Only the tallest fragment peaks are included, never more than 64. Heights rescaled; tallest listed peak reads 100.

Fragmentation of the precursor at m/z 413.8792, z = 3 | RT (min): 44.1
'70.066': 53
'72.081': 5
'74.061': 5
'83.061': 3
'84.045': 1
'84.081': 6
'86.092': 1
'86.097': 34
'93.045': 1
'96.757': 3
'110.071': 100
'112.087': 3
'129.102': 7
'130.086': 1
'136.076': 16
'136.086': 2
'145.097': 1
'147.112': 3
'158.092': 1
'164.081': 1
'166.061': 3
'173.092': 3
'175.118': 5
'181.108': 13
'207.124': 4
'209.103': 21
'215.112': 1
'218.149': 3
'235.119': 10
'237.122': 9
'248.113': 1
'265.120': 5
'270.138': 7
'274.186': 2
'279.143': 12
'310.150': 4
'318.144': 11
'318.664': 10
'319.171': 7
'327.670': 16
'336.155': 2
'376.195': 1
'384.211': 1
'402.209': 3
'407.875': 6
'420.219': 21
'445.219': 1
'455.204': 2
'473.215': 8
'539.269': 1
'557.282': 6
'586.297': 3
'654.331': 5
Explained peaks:
- 70.066: immonium P
- 74.061: immonium T
- 86.097: immonium L/I
- 110.071: immonium H
- 112.087: immonium R-NH3
- 136.076: immonium Y
- 145.097: int(AT-CO)
- 158.092: y1-NH3
- 173.092: int(AT)
- 175.118: y1
- 181.108: a2
- 207.124: int(PH-CO)
- 209.103: b2
- 215.112: y2-NH3
- 235.119: int(PH)
- 237.122: int(TY-CO)
- 265.120: int(TY)
- 270.138: y5-H2O(2+)
- 279.143: y5(2+)
- 310.150: b3
- 318.144: int(ATY-H2O)
- 318.664: y6-H2O(2+)
- 319.171: y3
- 327.670: y6(2+)
- 336.155: int(ATY)
- 384.211: y7(2+)
- 402.209: y4-H2O
- 407.875: parent-H2O(3+)
- 420.219: y4
- 445.219: a4
- 455.204: b4-H2O
- 473.215: b4
- 539.269: y5-H2O
- 557.282: y5
- 586.297: b5
- 654.331: y6
Interpretation: HATYLPHTSGR
P(correct): 0.99
Mods: none
Molecular formula: C54H82N18O16
Monoisotopic mass: 1238.6156 Da
Precursor mass error: +0.1 ppm
Bonds covered: 8 of 10
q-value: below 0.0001

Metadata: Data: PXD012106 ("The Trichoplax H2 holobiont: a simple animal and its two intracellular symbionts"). Organism of origin: Trichoplax sp. H2. Experimental condition: material: whole animals. Protease: trypsin. Fragmentation was carried out by HCD, with Q Exactive as the instrument.